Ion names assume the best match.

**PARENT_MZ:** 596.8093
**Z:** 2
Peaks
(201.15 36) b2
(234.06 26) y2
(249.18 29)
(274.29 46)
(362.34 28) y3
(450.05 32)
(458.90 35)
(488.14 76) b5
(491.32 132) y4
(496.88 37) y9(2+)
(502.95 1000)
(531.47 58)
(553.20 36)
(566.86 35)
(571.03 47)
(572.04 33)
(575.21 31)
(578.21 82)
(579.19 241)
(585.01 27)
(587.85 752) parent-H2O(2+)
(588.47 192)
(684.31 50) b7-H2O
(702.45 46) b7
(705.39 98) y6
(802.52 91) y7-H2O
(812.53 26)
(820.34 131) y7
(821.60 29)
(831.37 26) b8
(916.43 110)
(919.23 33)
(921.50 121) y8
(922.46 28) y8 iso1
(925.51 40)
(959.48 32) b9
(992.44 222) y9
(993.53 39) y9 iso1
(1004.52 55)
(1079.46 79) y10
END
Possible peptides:
1) ISATDTIEQSK: 0.99
Modified residues: none | Molecular formula: C49H85N13O21 | Calculated mass: 1191.5983 Da | Mass error: +4.8 ppm | Bonds covered: 8 of 10 | Precursor neutral mass: 1191.604 Da | Order not shown by the fragments: T6-I7, S10-K11

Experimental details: Species in the dataset: Bathymodiolus thermophilus and Bathymodiolus azoricus. Experimental condition: material: gill tissue. Digestion: trypsin. MS2 resolution: low (0.5 m/z tolerance).